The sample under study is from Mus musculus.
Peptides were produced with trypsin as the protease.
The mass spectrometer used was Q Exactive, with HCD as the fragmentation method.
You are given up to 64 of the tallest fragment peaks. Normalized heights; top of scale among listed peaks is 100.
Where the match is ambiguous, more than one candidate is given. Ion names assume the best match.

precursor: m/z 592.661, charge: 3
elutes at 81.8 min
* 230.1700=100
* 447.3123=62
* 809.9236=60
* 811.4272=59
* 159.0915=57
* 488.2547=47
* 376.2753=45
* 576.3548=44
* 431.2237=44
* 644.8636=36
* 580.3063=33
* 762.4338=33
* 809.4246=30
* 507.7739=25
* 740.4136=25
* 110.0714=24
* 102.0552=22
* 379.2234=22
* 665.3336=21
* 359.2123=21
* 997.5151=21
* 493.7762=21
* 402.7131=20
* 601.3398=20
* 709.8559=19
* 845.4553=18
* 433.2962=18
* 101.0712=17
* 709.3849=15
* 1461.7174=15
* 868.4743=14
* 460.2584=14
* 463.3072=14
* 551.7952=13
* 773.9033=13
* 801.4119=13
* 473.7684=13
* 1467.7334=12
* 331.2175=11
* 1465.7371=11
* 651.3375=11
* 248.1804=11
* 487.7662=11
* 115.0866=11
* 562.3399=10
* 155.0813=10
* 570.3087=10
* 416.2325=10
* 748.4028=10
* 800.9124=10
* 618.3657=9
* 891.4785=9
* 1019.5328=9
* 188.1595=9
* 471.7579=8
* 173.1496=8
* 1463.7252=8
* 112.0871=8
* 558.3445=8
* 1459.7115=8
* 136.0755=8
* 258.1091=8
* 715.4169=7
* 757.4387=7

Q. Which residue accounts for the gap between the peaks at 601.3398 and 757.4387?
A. Between the peaks lies a gap of 156.0989, matching arginine (R), for which the residue mass is 156.1011.

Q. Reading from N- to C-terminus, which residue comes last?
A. K, that is, lysine.

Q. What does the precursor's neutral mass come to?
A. The m/z less the proton mass (1.00728), all multiplied by 3, is 1774.961 Da.

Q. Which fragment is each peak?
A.
Q immonium	101.0712
E immonium	102.0552
R-NH3 immonium	112.0871
W immonium	159.0915
tag ion	230.1700
int(QE)	258.1091
a1+	331.2175
b1+	359.2123
y1+	376.2753
b4++	379.2234
y2+	447.3123
a2+	460.2584
b2+	488.2547
b6++	507.7739
y3-H2O+	558.3445
y3+	576.3548
b3+	601.3398
y8++	644.8636
b8++	665.3336
y9++	709.3849
b4-NH3+	740.4136
b4+	757.4387
y4+	762.4338
b5-NH3+	868.4743
y5+	891.4785
b6-NH3+	997.5151
y6+	1019.5328

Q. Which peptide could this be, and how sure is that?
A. (tmt)-EELRQEWEAK(tmt)
Confidence: firm
Also possible: none found

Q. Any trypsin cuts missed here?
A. Yes, 1: after R4.

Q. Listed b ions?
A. b1, b2, b3, b4, b6 and b8.

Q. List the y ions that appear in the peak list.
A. y1, y2, y3, y4, y5, y6, y8 and y9.